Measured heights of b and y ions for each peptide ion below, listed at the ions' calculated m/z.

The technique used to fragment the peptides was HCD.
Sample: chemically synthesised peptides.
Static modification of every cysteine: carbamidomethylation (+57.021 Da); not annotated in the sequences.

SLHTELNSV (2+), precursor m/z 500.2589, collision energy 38
118.086/65% "y1"
201.123/3% "b2"
205.118/78% "y2"
284.640/4% "b5++"
319.161/2% "y3"
338.182/100% "b3"
341.182/2% "b6++"
398.203/2% "b7++"
439.230/50% "b4"
568.273/99% "b5"
681.357/44% "b6"
795.400/18% "b7"
882.432/3% "b8"

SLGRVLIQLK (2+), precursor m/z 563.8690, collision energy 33
147.113/41% "y1"
201.123/8% "b2"
260.197/33% "y2"
313.703/3% "b6++"
370.245/16% "b7++"
388.255/10% "y3"
414.246/4% "b4"
434.274/13% "b8++"
490.816/4% "b9++"
501.340/6% "y4"
513.314/4% "b5"
520.353/4% "y9++"
614.424/3% "y5"
626.398/28% "b6"
713.492/4% "y6"
739.482/61% "b7"
867.541/100% "b8"
926.615/10% "y8"
980.625/42% "b9"

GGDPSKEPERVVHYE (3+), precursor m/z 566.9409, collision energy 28
115.050/4% "b2"
148.060/13% "y1"
230.077/11% "b3"
311.124/38% "y2"
327.130/2% "b4"
401.714/3% "y6++"
414.162/1% "b5"
448.183/5% "y3"
514.762/18% "y8++"
527.252/2% "b10++"
542.257/2% "b6"
576.786/2% "b11++"
579.283/5% "y9++"
626.320/13% "b12++"
643.330/6% "y10++"
671.299/7% "b7"
686.846/14% "y11++"
694.849/100% "b13++"
735.373/32% "y12++"
776.381/4% "b14++"
792.886/3% "y13++"
1028.516/2% "y8"
1251.633/2% "b12"

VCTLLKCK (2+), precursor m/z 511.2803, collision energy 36
147.113/12% "y1"
260.106/41% "b2"
307.143/100% "y2"
331.207/2% "y5++"
361.154/16% "b3"
381.731/3% "y6++"
435.238/63% "y3"
461.746/45% "y7++"
474.238/3% "b4"
548.323/58% "y4"
661.407/41% "y5"
762.454/86% "y6"
922.485/38% "y7"

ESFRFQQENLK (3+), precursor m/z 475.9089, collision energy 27
147.113/20% "y1"
217.082/4% "b2"
260.197/12% "y2"
316.174/4% "y5++"
374.240/29% "y3"
453.738/8% "y7++"
503.282/53% "y4"
531.788/65% "y8++"
605.322/90% "y9++"
631.341/100% "y5"
648.838/61% "y10++"
759.400/12% "y6"
906.468/18% "y7"

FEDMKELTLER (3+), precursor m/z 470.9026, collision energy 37
175.119/50% "y1"
277.118/15% "b2"
304.162/20% "y2"
392.145/21% "b3"
417.246/34% "y3"
444.761/18% "y7++"
510.281/6% "y8++"
518.293/72% "y4"
567.795/4% "y9++"
631.377/76% "y5"
760.420/100% "y6"
780.323/4% "b6"
888.515/28% "y7"
1019.555/4% "y8"

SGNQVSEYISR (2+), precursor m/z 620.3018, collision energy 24
145.061/3% "b2"
175.119/2% "y1"
259.104/6% "b3"
262.151/17% "y2"
375.235/7% "y3"
387.162/20% "b4"
486.231/22% "b5"
491.254/3% "y8++"
538.298/14% "y4"
548.275/6% "y9++"
573.263/2% "b6"
667.341/12% "y5"
702.305/2% "b7"
754.373/100% "y6"
853.441/42% "y7"
865.369/2% "b8"
978.453/2% "b9"
981.500/9% "y8"

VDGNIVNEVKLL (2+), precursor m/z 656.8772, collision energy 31
132.102/11% "y1"
215.103/64% "b2"
245.186/52% "y2"
272.124/20% "b3"
373.281/99% "y3"
386.167/73% "b4"
472.349/30% "y4"
499.251/62% "b5"
598.320/17% "b6"
601.392/13% "y5"
712.362/5% "b7"
715.435/67% "y6"
814.503/100% "y7"
841.405/21% "b8"
927.587/22% "y8"
940.473/23% "b9"
1041.630/5% "y9"
1068.568/6% "b10"
1098.652/32% "y10"
1181.652/5% "b11"
1213.679/26% "y11"

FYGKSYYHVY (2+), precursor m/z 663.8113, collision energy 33
182.081/89% "y1"
281.150/54% "y2"
311.139/51% "b2"
368.160/23% "b3"
418.208/91% "y3"
480.235/14% "y7++"
496.255/9% "b4"
508.745/46% "y8++"
523.740/71% "b8++"
573.274/14% "b9++"
581.272/31% "y4"
583.287/20% "b5"
590.277/46% "y9++"
746.351/20% "b6"
831.367/51% "y6"
909.414/77% "b7"
1016.484/100% "y8"
1046.473/49% "b8"
1179.547/31% "y9"

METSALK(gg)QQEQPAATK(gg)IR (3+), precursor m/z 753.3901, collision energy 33
175.119/6% "y1"
261.090/20% "b2"
288.203/3% "y2"
362.138/5% "b3"
435.761/16% "y7++"
520.207/4% "b5"
530.341/4% "y3"
631.389/11% "y4"
633.291/2% "b6"
702.426/18% "y5"
773.463/14% "y6"
813.440/4% "y12++"
870.516/100% "y7"
875.429/3% "b7"
949.016/2% "y15++"
998.574/16% "y8"
999.540/6% "y16++"
1003.488/8% "b8"
1064.061/2% "y17++"
1127.617/10% "y9"
1255.675/7% "y10"
1383.734/7% "y11"